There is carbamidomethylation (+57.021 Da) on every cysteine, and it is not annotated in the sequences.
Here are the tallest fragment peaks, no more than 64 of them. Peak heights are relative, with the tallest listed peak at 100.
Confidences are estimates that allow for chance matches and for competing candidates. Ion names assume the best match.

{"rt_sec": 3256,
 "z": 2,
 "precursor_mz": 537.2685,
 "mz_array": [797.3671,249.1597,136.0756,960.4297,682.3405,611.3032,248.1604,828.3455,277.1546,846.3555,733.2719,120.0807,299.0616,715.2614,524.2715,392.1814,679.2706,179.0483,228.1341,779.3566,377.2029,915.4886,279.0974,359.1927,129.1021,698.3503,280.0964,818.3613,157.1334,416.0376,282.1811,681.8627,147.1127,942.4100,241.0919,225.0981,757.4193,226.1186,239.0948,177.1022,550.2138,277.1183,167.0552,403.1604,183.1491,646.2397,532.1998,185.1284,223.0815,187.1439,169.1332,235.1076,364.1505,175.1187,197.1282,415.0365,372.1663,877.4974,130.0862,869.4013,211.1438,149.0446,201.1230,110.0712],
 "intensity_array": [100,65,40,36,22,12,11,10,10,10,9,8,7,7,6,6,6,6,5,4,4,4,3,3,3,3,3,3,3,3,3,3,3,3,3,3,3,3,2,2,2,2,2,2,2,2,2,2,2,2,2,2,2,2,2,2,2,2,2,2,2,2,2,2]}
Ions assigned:
179.0483,y1
280.0964,y2
679.2706,y6
185.1284,b2
282.1811,b3
157.1334,a2
Likeliest peptide: ALPLPQSSTC (0.90)
Modifications: only the fixed ones
Elemental formula: C45H76N12O16S
Precursor mass error: +0.1 ppm
Bonds covered: 5 of 9
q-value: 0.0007
Stretches of unproven order: A1-L2, P5-S8

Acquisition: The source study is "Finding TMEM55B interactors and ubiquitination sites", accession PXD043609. Sample: Homo sapiens. Sample conditions: strain: U2OS; material: cells; genotype: overexpression of TMEM55B-GFP; extract: GFP immunoprecipitation, gel bands. Protein digestion was performed with trypsin. Instrument used: Orbitrap Fusion Lumos. Fragmentation used: HCD.